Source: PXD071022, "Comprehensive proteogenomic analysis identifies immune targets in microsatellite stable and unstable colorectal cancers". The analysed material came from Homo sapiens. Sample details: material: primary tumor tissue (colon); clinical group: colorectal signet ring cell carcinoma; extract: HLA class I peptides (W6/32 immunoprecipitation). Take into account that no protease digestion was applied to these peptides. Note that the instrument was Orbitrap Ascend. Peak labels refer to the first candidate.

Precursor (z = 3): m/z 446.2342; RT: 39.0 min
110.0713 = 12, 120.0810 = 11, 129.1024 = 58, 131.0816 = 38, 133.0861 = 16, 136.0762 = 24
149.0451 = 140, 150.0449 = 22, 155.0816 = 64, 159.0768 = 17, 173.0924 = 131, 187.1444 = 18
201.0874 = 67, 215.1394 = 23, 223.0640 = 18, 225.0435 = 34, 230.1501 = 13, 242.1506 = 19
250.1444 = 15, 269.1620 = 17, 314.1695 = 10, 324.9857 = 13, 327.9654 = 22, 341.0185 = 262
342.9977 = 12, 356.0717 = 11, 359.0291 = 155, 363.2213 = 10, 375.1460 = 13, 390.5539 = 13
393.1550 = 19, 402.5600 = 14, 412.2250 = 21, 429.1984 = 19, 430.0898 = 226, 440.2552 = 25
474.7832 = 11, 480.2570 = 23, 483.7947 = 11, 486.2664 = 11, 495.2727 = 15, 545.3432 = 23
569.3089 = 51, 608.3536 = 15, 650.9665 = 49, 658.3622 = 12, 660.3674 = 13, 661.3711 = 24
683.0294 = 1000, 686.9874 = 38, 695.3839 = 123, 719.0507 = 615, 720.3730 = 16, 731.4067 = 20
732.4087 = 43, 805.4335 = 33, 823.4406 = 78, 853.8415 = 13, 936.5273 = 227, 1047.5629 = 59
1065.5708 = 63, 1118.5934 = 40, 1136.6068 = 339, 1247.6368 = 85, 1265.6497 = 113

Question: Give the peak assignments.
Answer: 480.26 = y4 | 608.35 = y5 | 695.38 = y6 | 823.44 = y7 | 412.23 = y7++ | 936.53 = y8 | 1065.57 = y9 | 1136.61 = y10 | 1265.65 = y11 | 201.09 = b2 | 805.43 = y7-H2O | 1047.56 = y9-H2O | 1118.59 = y10-H2O | 1247.64 = y11-H2O | 173.09 = a2 | 314.17 = int. AEL | 120.08 = immonium F

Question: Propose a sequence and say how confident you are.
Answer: AEAELQSKRASF (prob. 99%)